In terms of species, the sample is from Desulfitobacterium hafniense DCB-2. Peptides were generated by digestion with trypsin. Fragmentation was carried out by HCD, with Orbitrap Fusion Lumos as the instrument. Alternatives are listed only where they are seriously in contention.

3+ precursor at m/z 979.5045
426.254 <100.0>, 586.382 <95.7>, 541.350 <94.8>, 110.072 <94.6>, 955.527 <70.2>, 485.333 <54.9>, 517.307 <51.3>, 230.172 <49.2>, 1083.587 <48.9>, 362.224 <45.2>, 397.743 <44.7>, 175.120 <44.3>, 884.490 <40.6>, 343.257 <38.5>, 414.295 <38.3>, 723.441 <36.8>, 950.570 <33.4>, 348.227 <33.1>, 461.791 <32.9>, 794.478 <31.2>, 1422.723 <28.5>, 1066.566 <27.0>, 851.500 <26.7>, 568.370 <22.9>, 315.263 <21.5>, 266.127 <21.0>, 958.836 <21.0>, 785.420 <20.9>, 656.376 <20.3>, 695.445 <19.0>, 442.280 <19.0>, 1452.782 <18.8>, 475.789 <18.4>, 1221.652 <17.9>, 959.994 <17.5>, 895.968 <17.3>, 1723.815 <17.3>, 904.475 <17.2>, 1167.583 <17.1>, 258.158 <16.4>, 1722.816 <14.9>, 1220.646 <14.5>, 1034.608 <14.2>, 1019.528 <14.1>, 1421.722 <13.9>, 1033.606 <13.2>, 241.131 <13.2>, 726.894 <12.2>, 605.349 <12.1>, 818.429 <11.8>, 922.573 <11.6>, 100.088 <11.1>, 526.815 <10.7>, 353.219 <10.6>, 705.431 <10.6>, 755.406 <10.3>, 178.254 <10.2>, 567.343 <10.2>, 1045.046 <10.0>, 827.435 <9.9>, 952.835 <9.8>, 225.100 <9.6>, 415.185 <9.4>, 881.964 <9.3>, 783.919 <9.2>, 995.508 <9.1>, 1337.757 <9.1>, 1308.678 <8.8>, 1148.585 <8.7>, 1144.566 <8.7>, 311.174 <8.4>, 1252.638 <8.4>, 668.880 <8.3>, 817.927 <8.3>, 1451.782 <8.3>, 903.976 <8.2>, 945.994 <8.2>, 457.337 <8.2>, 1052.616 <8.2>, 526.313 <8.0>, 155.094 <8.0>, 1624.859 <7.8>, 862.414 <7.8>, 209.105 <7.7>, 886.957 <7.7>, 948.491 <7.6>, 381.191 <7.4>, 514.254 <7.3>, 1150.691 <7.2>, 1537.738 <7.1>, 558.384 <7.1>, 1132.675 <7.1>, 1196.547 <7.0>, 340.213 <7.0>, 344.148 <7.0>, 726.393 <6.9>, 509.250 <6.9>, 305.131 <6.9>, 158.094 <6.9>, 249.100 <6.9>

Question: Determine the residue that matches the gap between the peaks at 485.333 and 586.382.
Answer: The gap amounts to 101.049; the matching residue is threonine (T) at residue mass 101.048.

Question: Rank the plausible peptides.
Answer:
#1 [TMT6plex]-IAATHAGVTVGEDGGSHQAVEDVAIM[Oxidation]R [confident, 99%]

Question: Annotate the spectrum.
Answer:
* 110.072 = Imm-H
* 158.094 = y1-NH3
* 175.120 = y1
* 209.105 = int(HA)
* 225.100 = int(SH)
* 230.172 = intact tag
* 258.158 = y2-CH4SO
* 266.127 = int(HQ)
* 305.131 = y2-NH3
* 315.263 = a1
* 343.257 = b1
* 344.148 = int(VED)
* 353.219 = b5-H2O++
* 362.224 = b5++
* 381.191 = int(AATH)
* 397.743 = b6++
* 414.295 = b2
* 415.185 = int(AVED)
* 426.254 = b7++
* 442.280 = y4-CH4SO
* 457.337 = a3
* 475.789 = b8++
* 485.333 = b3
* 517.307 = b9-H2O++
* 526.313 = b9++
* 541.350 = y5-CH4SO
* 558.384 = a4
* 568.370 = b4-H2O
* 586.382 = b4
* 605.349 = y5
* 656.376 = y6-CH4SO
* 668.880 = b12++
* 695.445 = a5
* 705.431 = b5-H2O
* 723.441 = b5
* 726.393 = b13++
* 726.894 = b13++ M+1
* 785.420 = y7-CH4SO
* 794.478 = b6
* 817.927 = b16-H2O++
* 818.429 = b16-H2O++ M+1
* 851.500 = b7
* 884.490 = y8-CH4SO
* 922.573 = a8
* 948.491 = y8
* 950.570 = b8
* 955.527 = y9-CH4SO
* 1019.528 = y9
* 1033.606 = b9-H2O
* 1034.608 = b9-H2O M+1
* 1083.587 = y10-CH4SO
* 1132.675 = b10-H2O
* 1150.691 = b10
* 1220.646 = y11-CH4SO
* 1221.652 = y11-CH4SO M+1
* 1421.722 = y14-CH4SO
* 1451.782 = b13
* 1722.816 = y17-CH4SO
* 1723.815 = y17-CH4SO M+1

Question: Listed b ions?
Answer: b1, b2, b3, b4, b5, b6, b7, b8, b9, b10, b12 and b13.

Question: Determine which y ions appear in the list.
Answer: y1, y5, y8 and y9.

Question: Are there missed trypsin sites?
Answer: No.